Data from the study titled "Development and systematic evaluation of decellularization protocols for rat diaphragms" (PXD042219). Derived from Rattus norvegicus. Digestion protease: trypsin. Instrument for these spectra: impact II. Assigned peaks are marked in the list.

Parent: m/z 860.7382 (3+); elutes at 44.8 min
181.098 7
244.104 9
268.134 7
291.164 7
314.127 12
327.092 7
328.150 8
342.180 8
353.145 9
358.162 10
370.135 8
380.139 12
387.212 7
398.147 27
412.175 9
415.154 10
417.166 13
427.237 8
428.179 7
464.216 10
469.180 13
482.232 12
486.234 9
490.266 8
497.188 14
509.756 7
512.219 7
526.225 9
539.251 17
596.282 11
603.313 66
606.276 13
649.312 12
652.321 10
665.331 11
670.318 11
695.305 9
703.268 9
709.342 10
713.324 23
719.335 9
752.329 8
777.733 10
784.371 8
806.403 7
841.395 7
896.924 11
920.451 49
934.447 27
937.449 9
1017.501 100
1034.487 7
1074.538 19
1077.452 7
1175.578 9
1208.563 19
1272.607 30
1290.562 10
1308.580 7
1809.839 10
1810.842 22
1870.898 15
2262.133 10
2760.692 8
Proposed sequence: no peptide assigned